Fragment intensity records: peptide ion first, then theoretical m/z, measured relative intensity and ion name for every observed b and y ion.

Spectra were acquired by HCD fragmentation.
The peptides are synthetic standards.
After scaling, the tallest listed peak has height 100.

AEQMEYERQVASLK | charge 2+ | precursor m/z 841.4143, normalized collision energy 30
147.113 [95] (y1),
201.087 [24] (b2),
260.197 [58] (y2),
329.146 [69] (b3),
347.229 [80] (y3),
418.266 [62] (y4),
741.375 [100] (y12^2+),
801.494 [20] (y7),
1093.600 [55] (y9),
1165.494 [16] (b9),
1222.643 [41] (y10),
1264.563 [43] (b10),
1335.600 [50] (b11),
1353.683 [18] (y11),
1422.632 [52] (b12),
1535.716 [49] (b13)

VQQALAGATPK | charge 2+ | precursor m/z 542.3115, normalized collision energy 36
147.113 [12] (y1),
228.134 [70] (b2),
244.166 [100] (y2),
345.213 [28] (y3),
356.193 [15] (b3),
416.250 [6] (y4),
427.230 [8] (b4),
473.272 [42] (y5),
544.309 [55] (y6),
657.393 [32] (y7),
728.430 [53] (y8),
840.457 [11] (b9),
856.489 [64] (y9)

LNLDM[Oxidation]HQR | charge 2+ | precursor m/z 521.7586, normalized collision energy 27
175.119 [16] (y1),
228.134 [84] (b2),
294.140 [5] (y4^2+),
303.178 [26] (y2),
341.218 [10] (b3),
351.653 [6] (y5^2+),
408.195 [68] (y6^2+),
440.236 [18] (y3),
456.245 [8] (b4),
465.217 [100] (y7^2+),
587.272 [24] (y4),
603.281 [2] (b5),
702.299 [56] (y5),
740.340 [8] (b6),
815.383 [60] (y6),
868.398 [5] (b7),
929.426 [15] (y7)

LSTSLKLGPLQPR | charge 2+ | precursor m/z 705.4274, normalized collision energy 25
175.119 [7] (y1),
201.123 [4] (b2),
272.172 [30] (y2),
389.203 [10] (b4),
400.230 [4] (y3),
454.787 [5] (y8^2+),
502.287 [15] (b5),
511.329 [6] (y9^2+),
554.846 [8] (y10^2+),
605.369 [25] (y11^2+),
610.367 [28] (y5),
630.382 [14] (b6),
648.885 [15] (y12^2+),
667.389 [100] (y6),
743.466 [53] (b7),
780.473 [71] (y7),
800.488 [16] (b8),
908.568 [37] (y8),
1010.624 [2] (b10),
1021.652 [6] (y9),
1108.684 [4] (y10),
1138.683 [11] (b11),
1209.731 [2] (y11)

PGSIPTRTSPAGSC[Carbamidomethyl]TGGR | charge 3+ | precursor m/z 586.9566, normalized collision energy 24
155.081 [4] (b2),
242.114 [6] (b3),
355.198 [13] (b4),
431.695 [6] (y9^2+),
449.243 [4] (b9^2+),
533.288 [3] (b11^2+),
550.240 [2] (y5),
637.272 [1] (y6),
654.310 [1] (y13^2+),
694.294 [4] (y7),
702.836 [100] (y14^2+),
759.378 [6] (y15^2+),
765.331 [1] (y8),
802.894 [18] (y16^2+),
831.405 [24] (y17^2+),
862.384 [3] (y9),
897.479 [2] (b9)

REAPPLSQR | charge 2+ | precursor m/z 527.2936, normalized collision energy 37
175.119 [100] (y1),
227.624 [18] (b4^2+),
276.150 [23] (b5^2+),
286.151 [41] (b2),
300.677 [5] (y5^2+),
303.178 [4] (y2),
332.692 [4] (b6^2+),
349.203 [31] (y6^2+),
357.188 [48] (b3),
376.208 [4] (b7^2+),
390.210 [9] (y3),
454.241 [25] (b4),
503.294 [4] (y4),
551.294 [3] (b5),
600.346 [33] (y5),
664.378 [64] (b6),
697.399 [74] (y6),
751.410 [41] (b7),
768.436 [80] (y7),
879.468 [38] (b8),
897.479 [62] (y8)

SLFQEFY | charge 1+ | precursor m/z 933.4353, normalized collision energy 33
182.081 [55] (y1),
201.123 [100] (b2),
329.150 [40] (y2),
348.192 [77] (b3),
476.250 [49] (b4),
605.293 [72] (b5)

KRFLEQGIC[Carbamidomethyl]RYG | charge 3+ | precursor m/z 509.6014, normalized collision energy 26
239.103 [3] (y2),
273.182 [3] (b4^2+),
278.121 [6] (y4^2+),
285.203 [2] (b2),
334.663 [7] (y5^2+),
337.703 [12] (b5^2+),
363.174 [5] (y6^2+),
395.204 [10] (y3),
401.732 [18] (b6^2+),
427.203 [7] (y7^2+),
430.243 [17] (b7^2+),
486.785 [14] (b8^2+),
545.356 [6] (b4),
555.234 [100] (y4),
566.800 [2] (b9^2+),
644.851 [3] (b10^2+),
668.318 [19] (y5),
674.398 [18] (b5),
699.851 [6] (y11^2+),
725.340 [68] (y6),
802.457 [6] (b6),
853.398 [13] (y7),
859.478 [12] (b7),
982.441 [2] (y8)

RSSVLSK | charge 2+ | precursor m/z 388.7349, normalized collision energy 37
147.113 [52] (y1),
234.145 [35] (y2),
244.140 [2] (b2),
331.172 [34] (b3),
430.241 [100] (b4),
543.325 [29] (b5),
620.361 [2] (y6),
630.357 [10] (b6)

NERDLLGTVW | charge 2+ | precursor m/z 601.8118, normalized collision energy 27
205.097 [62] (y1),
304.166 [21] (y2),
371.198 [2] (b6^2+),
400.194 [1] (b3),
450.233 [9] (b8^2+),
462.235 [3] (y4),
499.767 [1] (b9^2+),
515.221 [2] (b4),
575.319 [1] (y5),
628.305 [7] (b5),
741.389 [21] (b6),
798.410 [10] (b7),
899.458 [55] (b8),
959.531 [1] (y8),
998.527 [100] (b9)

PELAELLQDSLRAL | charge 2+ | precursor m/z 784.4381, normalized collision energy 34
132.102 [8] (y1),
203.139 [4] (y2),
227.103 [19] (b2),
340.187 [10] (b3),
359.240 [9] (y3),
411.224 [10] (b4),
472.324 [5] (y4),
540.266 [10] (b5),
559.356 [39] (y5),
653.350 [6] (b6),
674.383 [28] (y6),
766.435 [2] (b7),
802.442 [73] (y7),
915.526 [100] (y8),
1028.610 [88] (y9),
1341.774 [12] (y12)